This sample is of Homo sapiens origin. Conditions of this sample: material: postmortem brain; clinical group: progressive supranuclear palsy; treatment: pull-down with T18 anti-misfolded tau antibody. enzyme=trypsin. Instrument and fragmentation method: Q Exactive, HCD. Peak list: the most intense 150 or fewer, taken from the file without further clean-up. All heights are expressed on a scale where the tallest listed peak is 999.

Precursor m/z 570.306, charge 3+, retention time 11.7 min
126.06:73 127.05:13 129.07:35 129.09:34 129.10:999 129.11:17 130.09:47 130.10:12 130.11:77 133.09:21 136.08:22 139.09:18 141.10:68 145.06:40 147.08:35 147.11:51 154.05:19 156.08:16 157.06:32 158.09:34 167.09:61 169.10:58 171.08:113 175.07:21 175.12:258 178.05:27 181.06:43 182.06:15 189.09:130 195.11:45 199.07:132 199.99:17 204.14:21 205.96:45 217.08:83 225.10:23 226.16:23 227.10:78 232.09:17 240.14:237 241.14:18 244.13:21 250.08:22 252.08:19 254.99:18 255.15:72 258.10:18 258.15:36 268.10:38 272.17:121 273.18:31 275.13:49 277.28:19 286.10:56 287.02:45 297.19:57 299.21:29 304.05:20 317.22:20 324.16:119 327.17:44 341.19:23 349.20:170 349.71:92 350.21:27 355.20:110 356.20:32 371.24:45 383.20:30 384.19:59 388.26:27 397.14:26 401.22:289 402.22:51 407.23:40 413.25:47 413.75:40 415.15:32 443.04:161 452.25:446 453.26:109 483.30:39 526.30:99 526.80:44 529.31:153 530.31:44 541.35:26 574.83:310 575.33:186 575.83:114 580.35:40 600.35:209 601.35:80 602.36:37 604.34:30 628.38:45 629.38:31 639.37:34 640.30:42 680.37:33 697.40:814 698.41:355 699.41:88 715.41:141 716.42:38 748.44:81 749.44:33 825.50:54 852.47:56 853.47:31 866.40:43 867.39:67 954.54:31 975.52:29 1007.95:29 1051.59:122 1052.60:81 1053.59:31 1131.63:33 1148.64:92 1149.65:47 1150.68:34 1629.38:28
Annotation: y1 = 175.12 | y3 = 401.22 | y4 = 529.31 | y5 = 600.35 | y6 = 697.40 | y6^2 = 349.20 | y7 = 825.50 | y7^2 = 413.25 | y8 = 954.54 | y9 = 1051.59 | y9^2 = 526.30 | y10 = 1148.64 | y10^2 = 574.83 | b2 = 217.08 | y1-NH3 = 158.09 | y3-H2O = 383.20 | y3-NH3 = 384.19 | y6-NH3 = 680.37 | y10-NH3 = 1131.63 | b2-H2O = 199.07 | b3-H2O = 286.10 | b4-H2O = 415.15 | b6-H2O = 640.30 | b8-H2O = 866.40 | a2 = 189.09 | PA-CO internal = 141.10 | SS-CO internal = 147.08 | SS-H2O internal = 157.06 | PA internal = 169.10 | SS internal = 175.07 | PP internal = 195.11 | KP internal = 226.16 | PE internal = 227.10 | EK-H2O internal = 240.14 | EK internal = 258.15 | KPA internal = 297.19 | PPE internal = 324.16 | EKP internal = 355.20 | EKPP internal = 452.25 | EK-H2O internal iso1 = 241.14 | y6^2 iso1 = 349.71 | y6^2 iso2 = 350.21 | EKP internal iso1 = 356.20 | y3 iso1 = 402.22 | y7^2 iso1 = 413.75 | EKPP internal iso1 = 453.26 | y9^2 iso1 = 526.80 | y4 iso1 = 530.31 | y10^2 iso1 = 575.33 | y10^2 iso2 = 575.83 | y5 iso1 = 601.35 | y6 iso1 = 698.41 | y6 iso2 = 699.41 | y9 iso1 = 1052.60 | y9 iso2 = 1053.59 | y10 iso1 = 1149.65
Likeliest peptide: ESSEKPPEKPAKPER
Certainty: almost certain
Calculated monoisotopic mass: 1707.8792 Da; Share of listed intensity explained: 63%; Cleavages seen: 10 of 14; Protein: Microtubule-associated protein 1A (MAP1A, P78559); Protein positions: 365-379; Residues whose order the peaks leave open: E1-S2, S3-K5, P13-E14